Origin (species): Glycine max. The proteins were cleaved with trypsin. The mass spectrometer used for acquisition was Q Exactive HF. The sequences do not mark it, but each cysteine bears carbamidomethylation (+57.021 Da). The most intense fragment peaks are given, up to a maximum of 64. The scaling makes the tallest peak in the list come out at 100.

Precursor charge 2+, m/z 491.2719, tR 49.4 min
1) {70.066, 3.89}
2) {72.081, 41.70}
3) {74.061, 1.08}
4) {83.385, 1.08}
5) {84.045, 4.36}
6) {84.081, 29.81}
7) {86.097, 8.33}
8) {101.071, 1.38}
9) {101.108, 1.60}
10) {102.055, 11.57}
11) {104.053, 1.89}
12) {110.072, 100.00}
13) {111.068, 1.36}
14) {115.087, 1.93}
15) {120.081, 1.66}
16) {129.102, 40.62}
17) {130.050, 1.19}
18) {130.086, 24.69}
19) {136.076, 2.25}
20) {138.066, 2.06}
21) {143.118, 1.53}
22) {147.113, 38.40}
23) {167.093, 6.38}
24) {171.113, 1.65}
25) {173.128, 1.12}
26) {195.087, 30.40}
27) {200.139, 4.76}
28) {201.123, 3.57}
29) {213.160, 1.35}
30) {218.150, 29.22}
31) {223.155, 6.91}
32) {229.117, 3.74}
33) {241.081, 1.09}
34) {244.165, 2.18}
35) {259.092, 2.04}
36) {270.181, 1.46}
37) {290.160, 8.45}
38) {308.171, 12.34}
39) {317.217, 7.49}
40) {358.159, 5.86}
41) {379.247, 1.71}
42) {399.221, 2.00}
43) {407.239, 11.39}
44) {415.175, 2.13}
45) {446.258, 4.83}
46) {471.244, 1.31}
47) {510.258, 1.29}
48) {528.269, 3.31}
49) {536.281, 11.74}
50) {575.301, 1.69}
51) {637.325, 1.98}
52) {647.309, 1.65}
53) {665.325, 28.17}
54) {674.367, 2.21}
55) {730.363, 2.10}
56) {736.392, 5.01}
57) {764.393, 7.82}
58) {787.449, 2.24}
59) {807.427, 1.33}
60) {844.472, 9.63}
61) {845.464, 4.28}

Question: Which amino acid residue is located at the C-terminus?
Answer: Lysine [K].

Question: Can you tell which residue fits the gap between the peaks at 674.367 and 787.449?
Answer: The distance between the peaks is 113.082, which fits the residue mass of leucine or isoleucine (L/I), 113.084.

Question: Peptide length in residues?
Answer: Its length is 9 residues.

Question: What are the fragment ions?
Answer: imm(V) 72.081; imm(E-H2O) 84.045; imm(K-NH3) 84.081; imm(L/I) 86.097; imm(K) 101.108; imm(E) 102.055; imm(H) 110.072; y1-H2O 129.102; y1-NH3 130.086; int(GL-CO) 143.118; y1 147.113; a2 167.093; int(GL) 171.113; b2 195.087; y2-H2O 200.139; y2-NH3 201.123; int(LV) 213.160; y2 218.150; int(VE) 229.117; int(EE-H2O) 241.081; int(EE) 259.092; int(GLV) 270.181; b3-H2O 290.160; b3 308.171; y3 317.217; int(VEE) 358.159; a4 379.247; int(GLVE) 399.221; b4 407.239; y4 446.258; int(LVEE) 471.244; b5 536.281; y5 575.301; a6 637.325; b6-H2O 647.309; b6 665.325; y6 674.367; a7 736.392; b7 764.393; y7 787.449; y8 844.472

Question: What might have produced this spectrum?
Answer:
* HGLVEEVAK | 0.99

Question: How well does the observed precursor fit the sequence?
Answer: We calculate m/z 491.2718, so the error is +0.2 ppm.

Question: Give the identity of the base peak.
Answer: The peak at m/z 110.072 is the ion imm(H), which here means the immonium ion of histidine.